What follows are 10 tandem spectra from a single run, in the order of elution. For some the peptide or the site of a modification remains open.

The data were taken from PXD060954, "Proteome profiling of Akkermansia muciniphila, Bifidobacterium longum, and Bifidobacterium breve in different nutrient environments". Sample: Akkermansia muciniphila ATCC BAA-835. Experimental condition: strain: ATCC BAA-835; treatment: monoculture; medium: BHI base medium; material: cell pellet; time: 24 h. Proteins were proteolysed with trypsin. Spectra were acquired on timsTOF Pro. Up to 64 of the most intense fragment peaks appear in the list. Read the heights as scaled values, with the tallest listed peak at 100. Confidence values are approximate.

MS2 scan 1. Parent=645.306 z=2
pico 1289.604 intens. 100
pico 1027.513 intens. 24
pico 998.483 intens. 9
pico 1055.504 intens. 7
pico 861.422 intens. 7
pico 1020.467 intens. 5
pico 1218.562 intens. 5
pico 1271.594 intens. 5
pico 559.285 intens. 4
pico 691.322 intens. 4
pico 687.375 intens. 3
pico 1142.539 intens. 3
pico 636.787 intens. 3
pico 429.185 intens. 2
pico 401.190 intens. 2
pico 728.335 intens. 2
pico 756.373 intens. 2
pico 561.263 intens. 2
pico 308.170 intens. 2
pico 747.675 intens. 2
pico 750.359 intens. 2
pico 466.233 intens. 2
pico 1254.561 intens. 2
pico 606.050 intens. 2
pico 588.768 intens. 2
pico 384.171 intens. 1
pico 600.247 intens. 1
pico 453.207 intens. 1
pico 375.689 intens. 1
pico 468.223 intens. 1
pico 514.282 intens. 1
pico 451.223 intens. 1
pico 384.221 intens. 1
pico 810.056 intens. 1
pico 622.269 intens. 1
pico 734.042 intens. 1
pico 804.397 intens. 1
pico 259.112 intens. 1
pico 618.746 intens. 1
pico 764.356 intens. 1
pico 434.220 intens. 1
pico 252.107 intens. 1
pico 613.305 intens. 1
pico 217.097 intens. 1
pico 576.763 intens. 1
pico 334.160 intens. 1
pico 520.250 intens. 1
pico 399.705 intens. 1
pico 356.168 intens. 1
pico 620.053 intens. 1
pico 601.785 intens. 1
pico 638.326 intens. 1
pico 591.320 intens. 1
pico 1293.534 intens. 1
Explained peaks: y3 +VC(cam)R at 434.220, y5 +EQ at 691.322, y6 +L at 804.397, y7 +G at 861.422, y8 +H at 998.483, y9 +G at 1055.504, y10 +Y at 1218.562, b4 at 429.185, b7 +GLE at 728.335, b2-H2O at 217.097, a4 at 401.190, p-NH3++ at 636.787, p at 1289.604
Candidate sequences:
* AYGHGLEQVC(cam)R | 99%

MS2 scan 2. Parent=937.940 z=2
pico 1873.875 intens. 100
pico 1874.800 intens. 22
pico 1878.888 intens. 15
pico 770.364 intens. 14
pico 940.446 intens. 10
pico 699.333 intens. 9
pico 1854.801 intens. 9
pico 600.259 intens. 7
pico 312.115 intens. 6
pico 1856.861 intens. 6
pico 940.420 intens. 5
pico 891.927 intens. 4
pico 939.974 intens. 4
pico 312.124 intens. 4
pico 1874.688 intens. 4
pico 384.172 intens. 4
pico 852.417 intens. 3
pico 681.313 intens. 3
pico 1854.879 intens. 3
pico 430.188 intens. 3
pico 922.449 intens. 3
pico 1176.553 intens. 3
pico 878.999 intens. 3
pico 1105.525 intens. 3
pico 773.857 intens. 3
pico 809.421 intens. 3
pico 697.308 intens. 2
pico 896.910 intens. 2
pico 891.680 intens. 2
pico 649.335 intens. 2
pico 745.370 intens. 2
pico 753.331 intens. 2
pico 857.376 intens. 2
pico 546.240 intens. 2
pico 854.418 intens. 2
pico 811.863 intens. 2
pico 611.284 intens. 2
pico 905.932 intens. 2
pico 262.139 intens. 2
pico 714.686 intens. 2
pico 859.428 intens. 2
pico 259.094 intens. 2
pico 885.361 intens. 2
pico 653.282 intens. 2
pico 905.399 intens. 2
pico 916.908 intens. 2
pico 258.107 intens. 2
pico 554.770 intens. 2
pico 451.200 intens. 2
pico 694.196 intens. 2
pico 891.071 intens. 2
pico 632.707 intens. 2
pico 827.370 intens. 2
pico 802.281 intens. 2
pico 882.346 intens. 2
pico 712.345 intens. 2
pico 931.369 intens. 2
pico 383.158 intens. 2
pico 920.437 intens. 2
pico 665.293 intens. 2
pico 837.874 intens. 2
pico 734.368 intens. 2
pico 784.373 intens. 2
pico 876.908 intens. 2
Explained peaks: y2 +DK at 262.139, y9 at 1105.525, y10 +A at 1176.553, b2 +QE at 258.107, b6 at 600.259, b7 +V at 699.333, b8 +A at 770.364, b3-NH3 at 312.115, b4-NH3 at 383.158, b7-H2O at 681.313, b8-NH3 at 753.331
Candidate sequences:
* QEAAEAVAPQEQTM(ox)LDK | 70%

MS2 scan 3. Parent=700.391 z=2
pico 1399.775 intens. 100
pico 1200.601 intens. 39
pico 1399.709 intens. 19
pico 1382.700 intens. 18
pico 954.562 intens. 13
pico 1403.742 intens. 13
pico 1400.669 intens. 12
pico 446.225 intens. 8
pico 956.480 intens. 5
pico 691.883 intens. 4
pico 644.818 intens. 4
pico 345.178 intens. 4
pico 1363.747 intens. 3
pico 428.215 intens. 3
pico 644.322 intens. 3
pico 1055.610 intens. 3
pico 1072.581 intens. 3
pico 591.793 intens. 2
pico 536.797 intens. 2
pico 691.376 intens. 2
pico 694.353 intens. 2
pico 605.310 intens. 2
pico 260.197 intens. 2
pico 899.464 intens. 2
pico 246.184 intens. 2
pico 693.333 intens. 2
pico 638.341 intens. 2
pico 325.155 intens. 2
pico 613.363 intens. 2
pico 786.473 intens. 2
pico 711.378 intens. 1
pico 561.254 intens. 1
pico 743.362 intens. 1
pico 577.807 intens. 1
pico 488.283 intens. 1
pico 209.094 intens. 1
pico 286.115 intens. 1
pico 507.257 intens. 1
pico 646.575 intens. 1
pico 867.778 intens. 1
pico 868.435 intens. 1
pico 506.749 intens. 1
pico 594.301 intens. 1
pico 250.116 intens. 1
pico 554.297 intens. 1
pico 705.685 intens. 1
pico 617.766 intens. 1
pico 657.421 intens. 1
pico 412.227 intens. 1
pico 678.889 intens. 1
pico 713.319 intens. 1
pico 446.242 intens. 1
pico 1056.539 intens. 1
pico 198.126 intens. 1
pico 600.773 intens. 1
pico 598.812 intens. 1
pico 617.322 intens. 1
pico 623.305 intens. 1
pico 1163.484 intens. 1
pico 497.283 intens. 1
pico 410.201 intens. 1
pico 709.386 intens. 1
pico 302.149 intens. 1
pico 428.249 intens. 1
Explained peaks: y2 +VK at 246.184, y7 at 786.473, y9 +PA at 954.562, y10 +T at 1055.610, b3 +DKT at 345.178, b4 +T at 446.225, b7 +PAE at 743.362, b11++ at 577.807, b4-H2O at 428.215, p-NH3++ at 691.883, p at 1399.775
Candidate sequences:
* DKTTPAEALQVVK | 70%

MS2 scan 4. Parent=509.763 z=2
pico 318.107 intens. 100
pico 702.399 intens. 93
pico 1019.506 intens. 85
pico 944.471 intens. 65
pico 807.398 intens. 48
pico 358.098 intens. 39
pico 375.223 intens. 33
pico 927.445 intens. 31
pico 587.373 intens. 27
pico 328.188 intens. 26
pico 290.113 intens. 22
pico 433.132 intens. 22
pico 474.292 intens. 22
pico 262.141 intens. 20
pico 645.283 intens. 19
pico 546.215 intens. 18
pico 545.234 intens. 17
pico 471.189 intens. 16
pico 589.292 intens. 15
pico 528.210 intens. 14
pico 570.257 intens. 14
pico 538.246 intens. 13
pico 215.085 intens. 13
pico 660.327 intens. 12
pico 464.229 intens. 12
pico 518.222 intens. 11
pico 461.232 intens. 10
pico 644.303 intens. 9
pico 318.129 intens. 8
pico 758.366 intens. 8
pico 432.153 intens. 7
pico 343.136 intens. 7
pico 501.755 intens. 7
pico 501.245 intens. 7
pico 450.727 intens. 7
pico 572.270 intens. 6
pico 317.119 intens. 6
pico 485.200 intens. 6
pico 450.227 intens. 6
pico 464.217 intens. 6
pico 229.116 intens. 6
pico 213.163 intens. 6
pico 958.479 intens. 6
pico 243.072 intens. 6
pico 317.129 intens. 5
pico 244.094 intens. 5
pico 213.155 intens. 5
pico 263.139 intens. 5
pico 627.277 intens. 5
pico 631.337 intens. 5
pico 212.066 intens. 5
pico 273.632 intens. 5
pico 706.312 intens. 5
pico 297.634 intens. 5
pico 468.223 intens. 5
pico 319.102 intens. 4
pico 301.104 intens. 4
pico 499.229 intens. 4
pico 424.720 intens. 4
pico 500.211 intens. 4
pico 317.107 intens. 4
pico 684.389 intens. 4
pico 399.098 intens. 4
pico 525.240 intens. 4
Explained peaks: nothing assigned
Candidate sequences: none found

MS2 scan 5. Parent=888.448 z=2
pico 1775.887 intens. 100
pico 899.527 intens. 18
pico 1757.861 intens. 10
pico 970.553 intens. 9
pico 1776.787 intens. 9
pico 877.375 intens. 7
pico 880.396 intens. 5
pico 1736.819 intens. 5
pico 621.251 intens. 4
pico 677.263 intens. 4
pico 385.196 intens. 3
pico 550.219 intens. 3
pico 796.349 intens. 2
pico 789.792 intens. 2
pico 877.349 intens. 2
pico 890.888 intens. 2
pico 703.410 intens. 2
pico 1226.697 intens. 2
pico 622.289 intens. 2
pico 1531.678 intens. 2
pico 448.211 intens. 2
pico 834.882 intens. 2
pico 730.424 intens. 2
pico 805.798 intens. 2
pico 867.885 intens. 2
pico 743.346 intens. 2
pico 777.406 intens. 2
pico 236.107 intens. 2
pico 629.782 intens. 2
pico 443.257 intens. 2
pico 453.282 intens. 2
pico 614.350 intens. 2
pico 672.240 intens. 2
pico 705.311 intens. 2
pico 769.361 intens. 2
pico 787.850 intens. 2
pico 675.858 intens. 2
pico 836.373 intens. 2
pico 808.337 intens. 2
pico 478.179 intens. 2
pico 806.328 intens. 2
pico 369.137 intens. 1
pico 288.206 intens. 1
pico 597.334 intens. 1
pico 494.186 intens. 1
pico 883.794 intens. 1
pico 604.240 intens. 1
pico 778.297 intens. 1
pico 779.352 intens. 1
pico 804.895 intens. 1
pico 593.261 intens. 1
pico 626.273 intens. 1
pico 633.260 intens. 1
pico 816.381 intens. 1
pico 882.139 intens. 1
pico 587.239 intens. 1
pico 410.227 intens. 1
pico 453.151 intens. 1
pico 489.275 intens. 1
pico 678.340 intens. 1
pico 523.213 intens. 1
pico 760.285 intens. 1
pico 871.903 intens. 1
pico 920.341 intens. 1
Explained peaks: y4 at 489.275, y6 +TL at 703.410, y8 +PV at 899.527, y9 +A at 970.553, y12 +AGQ at 1226.697, b5 at 550.219, b6 +A at 621.251, b8 +GQ at 806.328, b9 +A at 877.375, b4-H2O at 369.137, p at 1775.887
Candidate sequences:
* VN(deam)GDYAGQAPVTLSLNR | 70%

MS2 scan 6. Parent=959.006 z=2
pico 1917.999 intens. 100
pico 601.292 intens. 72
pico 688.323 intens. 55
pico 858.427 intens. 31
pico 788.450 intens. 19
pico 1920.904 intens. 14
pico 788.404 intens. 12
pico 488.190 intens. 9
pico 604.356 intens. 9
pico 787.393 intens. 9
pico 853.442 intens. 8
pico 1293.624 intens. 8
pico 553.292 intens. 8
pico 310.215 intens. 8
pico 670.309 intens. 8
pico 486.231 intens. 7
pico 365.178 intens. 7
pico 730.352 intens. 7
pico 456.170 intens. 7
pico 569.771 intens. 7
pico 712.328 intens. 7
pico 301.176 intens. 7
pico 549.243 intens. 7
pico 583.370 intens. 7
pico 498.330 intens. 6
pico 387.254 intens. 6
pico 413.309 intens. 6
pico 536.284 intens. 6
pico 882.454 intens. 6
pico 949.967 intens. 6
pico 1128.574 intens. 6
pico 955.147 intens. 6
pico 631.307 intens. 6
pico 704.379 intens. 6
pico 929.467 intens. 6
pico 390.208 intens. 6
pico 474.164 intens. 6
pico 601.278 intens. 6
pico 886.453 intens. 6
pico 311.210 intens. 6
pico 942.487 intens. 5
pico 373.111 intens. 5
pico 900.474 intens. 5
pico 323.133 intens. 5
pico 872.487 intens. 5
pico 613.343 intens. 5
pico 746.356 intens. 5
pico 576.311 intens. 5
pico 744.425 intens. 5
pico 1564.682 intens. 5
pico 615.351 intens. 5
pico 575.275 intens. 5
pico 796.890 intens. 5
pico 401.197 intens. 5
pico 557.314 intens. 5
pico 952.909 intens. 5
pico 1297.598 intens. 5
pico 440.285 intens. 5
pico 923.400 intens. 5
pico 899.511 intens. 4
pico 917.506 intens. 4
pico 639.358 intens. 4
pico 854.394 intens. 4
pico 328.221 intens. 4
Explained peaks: y6 at 601.292, y7 +S at 688.323, y8 +V at 787.393, y9 +A at 858.427, y10 +A at 929.467, y12 +QA at 1128.574, b3 +LTL at 328.221, b5 +IG at 498.330, b8 +QYQ at 917.506, y7-H2O at 670.309, y15-NH3++ at 730.352, b3-H2O at 310.215, b8-NH3 at 900.474
Candidate sequences:
* LTLIGQYQAAAVSPN(deam)GANK | 55%
* LTLIGQYQAAAVSPNGAN(deam)K | 15%

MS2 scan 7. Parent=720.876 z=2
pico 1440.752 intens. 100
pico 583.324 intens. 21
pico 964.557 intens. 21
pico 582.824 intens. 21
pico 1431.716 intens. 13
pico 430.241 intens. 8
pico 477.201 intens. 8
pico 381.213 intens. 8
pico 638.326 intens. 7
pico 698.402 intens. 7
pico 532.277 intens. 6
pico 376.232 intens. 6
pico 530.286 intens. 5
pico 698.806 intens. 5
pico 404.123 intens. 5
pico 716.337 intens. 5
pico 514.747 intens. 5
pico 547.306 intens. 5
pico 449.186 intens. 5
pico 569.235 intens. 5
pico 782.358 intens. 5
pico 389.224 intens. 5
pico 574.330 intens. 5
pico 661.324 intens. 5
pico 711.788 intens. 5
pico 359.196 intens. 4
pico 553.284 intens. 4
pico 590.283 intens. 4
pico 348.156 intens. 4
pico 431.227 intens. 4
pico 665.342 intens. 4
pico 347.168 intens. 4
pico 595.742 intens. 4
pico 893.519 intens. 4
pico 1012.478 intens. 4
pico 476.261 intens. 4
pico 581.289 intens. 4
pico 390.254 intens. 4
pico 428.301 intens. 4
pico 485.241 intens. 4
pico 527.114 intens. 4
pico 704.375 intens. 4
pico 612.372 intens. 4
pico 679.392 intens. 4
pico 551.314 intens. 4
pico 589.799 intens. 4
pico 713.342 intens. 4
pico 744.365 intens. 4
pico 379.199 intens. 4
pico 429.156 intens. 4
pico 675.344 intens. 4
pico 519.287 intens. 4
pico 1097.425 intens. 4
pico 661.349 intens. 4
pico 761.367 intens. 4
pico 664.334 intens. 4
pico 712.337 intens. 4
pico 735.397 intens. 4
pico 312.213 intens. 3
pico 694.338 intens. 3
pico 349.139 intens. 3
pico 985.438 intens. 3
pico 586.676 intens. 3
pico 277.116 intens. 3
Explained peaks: y4 at 430.241, y9 at 893.519, y10 +A at 964.557, y11++ +E at 547.306, y12++ +A at 582.824, b2 +FE at 277.116, b3 +A at 348.156, b4 +E at 477.201, b7 +AT(-h2o)L at 744.365, y7-H2O at 679.392, p at 1440.752, y12++ 13C at 583.324
Candidate sequences:
* FEAEAT(-h2o)LGPLASPR | 30%

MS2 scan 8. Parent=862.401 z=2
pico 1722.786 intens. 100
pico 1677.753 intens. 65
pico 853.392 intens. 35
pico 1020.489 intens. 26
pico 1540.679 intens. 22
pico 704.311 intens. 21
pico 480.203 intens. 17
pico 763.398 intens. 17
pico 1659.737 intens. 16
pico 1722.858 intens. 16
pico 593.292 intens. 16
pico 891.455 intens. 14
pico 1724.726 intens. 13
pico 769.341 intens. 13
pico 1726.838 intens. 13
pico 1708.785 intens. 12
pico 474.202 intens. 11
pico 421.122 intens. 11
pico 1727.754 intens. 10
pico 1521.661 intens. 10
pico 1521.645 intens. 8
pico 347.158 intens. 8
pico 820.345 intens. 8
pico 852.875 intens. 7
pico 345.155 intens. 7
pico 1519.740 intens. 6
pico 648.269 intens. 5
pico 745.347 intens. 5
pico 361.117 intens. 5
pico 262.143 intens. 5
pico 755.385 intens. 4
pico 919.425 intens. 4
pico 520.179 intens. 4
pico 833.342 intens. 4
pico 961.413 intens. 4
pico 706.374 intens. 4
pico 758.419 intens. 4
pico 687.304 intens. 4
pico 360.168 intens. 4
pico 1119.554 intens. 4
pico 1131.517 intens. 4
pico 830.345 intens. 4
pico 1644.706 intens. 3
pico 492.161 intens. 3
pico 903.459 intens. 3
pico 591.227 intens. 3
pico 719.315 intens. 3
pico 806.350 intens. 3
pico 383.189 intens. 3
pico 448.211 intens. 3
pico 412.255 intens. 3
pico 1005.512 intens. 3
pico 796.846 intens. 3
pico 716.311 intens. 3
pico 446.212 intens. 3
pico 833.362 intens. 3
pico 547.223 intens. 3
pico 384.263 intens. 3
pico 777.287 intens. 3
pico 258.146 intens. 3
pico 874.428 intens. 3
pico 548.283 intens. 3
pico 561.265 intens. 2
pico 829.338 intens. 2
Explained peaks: y3 +DW(diox)K at 480.203, y4 +I at 593.292, y5 +L at 706.374, y6 +G at 763.398, y7 +Q at 891.455, y8 +E at 1020.489, y9 +V at 1119.554, b3 +IAC(cam) at 345.155, b4 +E at 474.202, b6 +MV at 704.311, b7 +E at 833.362, b8 +Q at 961.413, b10 +GL at 1131.517, y7-NH3 at 874.428, y12-H2O at 1521.661, y13-H2O++ at 796.846, p-H2O++ at 853.392, internal AC(cam)E at 361.117, internal QGLI at 412.255, internal C(cam)EM at 421.122, internal AC(cam)EM at 492.161
Candidate sequences:
* IAC(cam)EMVEQGLIDW(diox)K | 75%

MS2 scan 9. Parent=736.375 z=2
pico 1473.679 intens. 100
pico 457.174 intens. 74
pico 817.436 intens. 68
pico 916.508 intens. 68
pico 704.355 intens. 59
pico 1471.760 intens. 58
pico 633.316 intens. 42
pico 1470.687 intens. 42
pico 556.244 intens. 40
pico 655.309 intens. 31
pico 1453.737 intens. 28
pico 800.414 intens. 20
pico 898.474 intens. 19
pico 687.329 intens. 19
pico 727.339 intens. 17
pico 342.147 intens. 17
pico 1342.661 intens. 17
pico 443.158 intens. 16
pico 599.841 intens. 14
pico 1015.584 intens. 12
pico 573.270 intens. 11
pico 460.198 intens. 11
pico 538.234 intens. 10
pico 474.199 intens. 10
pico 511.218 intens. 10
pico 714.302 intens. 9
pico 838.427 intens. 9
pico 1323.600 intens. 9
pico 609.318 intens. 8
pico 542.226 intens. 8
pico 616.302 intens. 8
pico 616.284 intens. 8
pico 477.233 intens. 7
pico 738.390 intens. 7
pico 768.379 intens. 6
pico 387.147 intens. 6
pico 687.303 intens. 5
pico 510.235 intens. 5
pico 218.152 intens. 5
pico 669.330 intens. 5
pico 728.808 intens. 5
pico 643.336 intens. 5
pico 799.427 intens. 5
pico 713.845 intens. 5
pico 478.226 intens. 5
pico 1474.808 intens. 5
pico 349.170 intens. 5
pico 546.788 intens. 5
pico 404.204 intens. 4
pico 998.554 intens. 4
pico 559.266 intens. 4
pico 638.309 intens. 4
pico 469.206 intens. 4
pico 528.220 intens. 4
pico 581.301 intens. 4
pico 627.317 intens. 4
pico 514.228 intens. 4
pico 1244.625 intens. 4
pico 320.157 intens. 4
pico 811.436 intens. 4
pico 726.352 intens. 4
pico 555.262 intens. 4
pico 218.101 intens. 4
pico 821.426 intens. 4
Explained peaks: y3 +SDK at 349.170, y4 +Q at 477.233, y6 +GV at 633.316, y7 +A at 704.355, y8 +L at 817.436, y9 +V at 916.508, y10 +V at 1015.584, b3 +LN(-nh3)M at 342.147, b4 +D at 457.174, b5 +V at 556.244, b6 +V at 655.309, y4-NH3 at 460.198, y5-NH3 at 559.266, y7-NH3 at 687.329, y8-H2O at 799.427, y8-NH3 at 800.414, y10-NH3 at 998.554, y12-NH3 at 1244.625, b5-H2O at 538.234, b8-H2O at 821.426, a6 at 627.317, internal N(-nh3)MDV at 443.158
Candidate sequences:
* LN(-nh3)MDVVLAGVQSDK | 60%

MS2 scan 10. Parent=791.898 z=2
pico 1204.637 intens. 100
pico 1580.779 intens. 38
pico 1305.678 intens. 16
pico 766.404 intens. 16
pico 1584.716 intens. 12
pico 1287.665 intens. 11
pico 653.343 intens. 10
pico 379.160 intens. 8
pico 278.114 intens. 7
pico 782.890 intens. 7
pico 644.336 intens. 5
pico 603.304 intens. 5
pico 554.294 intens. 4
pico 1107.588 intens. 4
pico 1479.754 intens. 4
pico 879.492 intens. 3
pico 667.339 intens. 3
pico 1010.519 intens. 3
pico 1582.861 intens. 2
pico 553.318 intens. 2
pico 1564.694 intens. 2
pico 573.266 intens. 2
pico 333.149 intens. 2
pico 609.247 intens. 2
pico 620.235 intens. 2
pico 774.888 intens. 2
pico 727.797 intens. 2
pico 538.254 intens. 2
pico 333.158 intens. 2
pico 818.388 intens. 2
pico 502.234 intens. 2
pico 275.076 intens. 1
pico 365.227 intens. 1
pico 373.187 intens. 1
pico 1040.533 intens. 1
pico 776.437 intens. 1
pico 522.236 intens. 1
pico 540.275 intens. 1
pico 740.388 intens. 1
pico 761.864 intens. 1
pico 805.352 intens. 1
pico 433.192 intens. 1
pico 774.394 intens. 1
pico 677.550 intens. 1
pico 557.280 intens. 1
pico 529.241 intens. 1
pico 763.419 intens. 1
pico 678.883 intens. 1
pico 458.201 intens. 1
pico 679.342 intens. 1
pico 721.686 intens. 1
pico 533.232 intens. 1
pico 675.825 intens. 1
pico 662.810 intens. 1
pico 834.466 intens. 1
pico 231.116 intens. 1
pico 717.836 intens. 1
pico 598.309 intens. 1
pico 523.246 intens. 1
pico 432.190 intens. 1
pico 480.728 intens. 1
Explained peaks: y5 at 667.339, y6 +V at 766.404, y7 +I at 879.492, y8 +M at 1010.519, y9 +P at 1107.588, y9++ at 554.294, y10 +P at 1204.637, y11 +T at 1305.678, y11++ at 653.343, b2 +YN at 278.114, b3 +T at 379.160, b5 +PP at 573.266, y11-H2O at 1287.665, y11-H2O++ at 644.336, b4-H2O at 458.201, p-H2O++ at 782.890
Candidate sequences:
* YNTPPMIVDLYTR | 99%